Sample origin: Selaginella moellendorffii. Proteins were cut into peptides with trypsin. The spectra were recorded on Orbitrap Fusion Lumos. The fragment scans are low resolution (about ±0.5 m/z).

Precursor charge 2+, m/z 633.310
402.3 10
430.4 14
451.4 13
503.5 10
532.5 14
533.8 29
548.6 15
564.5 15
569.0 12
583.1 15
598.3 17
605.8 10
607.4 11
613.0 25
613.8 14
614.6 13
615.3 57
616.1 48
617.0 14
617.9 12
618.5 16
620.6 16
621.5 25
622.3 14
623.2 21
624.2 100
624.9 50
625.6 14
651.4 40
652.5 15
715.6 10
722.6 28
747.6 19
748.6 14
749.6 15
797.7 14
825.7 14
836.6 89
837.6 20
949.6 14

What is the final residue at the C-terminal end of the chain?
Arginine (R)

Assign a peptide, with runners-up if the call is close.
SDNINASLFER
Chance of being right: 0.99

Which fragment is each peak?
| m/z | ion |
|---|---|
| 451.4 | y3 |
| 564.5 | y4 |
| 651.4 | y5 |
| 722.6 | y6 |
| 836.6 | y7 |
| 949.6 | y8 |
| 532.5 | y9(2+) |
| 430.4 | b4 |
| 615.3 | b6 |
| 598.3 | b6-NH3 |
| 402.3 | a4 |
| 624.2 | prec-H2O(2+) |
| 652.5 | y5 M+1 |
| 837.6 | y7 M+1 |